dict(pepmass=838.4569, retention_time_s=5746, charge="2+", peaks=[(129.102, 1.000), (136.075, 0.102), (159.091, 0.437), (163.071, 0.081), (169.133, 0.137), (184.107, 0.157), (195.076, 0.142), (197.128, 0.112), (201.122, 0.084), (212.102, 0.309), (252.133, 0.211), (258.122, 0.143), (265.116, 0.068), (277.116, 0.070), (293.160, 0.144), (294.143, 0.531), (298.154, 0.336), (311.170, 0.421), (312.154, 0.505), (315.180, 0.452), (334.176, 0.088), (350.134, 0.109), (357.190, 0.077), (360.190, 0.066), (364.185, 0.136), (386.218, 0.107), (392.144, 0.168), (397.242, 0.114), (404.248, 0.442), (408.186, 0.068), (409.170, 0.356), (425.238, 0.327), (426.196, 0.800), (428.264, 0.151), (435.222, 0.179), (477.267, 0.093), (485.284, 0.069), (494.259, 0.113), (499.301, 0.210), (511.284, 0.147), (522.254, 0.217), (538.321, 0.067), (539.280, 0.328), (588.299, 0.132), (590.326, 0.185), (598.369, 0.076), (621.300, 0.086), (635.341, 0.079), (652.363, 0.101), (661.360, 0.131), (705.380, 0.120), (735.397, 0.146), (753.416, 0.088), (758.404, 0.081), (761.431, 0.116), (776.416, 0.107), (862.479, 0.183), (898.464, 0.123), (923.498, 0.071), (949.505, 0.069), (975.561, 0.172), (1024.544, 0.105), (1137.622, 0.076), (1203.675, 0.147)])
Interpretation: NPVDILTYVAWKISG
Confidence: leaning
Close rivals: NPVDILTYVAWKLSG (doubtful)
The I/L forms fit the peaks equally well.
Precursor neutral mass: 1674.899 Da
Ions assigned (first sequence):
- 426.196: b4
- 294.143: b3-NH3
- 312.154: internal PVD
- 315.180: internal WK
- 404.248: y4
- 159.091: immonium W
- 311.170: b3
- 409.170: b4-NH3
- 539.280: b5
- 425.238: internal PVDI
- 212.102: b2
- 522.254: b5-NH3
- 499.301: internal AWKI
- 590.326: y5
- 435.222: internal TYVA
- 184.107: a2
- 428.264: internal WKI
- 511.284: a5
- 735.397: b7-H2O
- 293.160: b3-H2O
- 258.122: internal AW
- 195.076: b2-NH3
- 169.133: internal PV-CO
- 364.185: internal TYV
- 661.360: y6
- 898.464: b8-H2O
- 197.128: internal PV
- 386.218: internal AWK
- 1024.544: y9
- 136.075: immonium Y
- 652.363: b6
- 477.267: internal LTYV
- 334.176: internal YVA
- 753.416: b7
- 201.122: internal IS
- 163.071: y2
- 635.341: b6-NH3
- 357.190: internal VAW
- 1137.622: y10
- 923.498: y8
- 485.284: internal VAWK
- 408.186: b4-H2O
- 265.116: internal TY
- 538.321: internal PVDIL

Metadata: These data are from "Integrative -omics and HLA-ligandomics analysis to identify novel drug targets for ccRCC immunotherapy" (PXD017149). The sample analysed here came from Homo sapiens. HLA ligandomics of clear cell renal cell carcinoma tumors, paired non-tumor kidney tissue and benign tissues was used to find tumor-exclusive HLA-presented peptides. These were intersected with ccRCC-enriched pathway genes from transcriptomics to propose immunotherapy targets. Experimental condition: material: tumor tissue; clinical group: clear cell renal cell carcinoma; extract: HLA class II peptides (Tü39 and L243 immunoprecipitation). A protease was not used on the sample before the peptides were measured. The peptide ions were fragmented by HCD; the mass spectrometer was LTQ Orbitrap.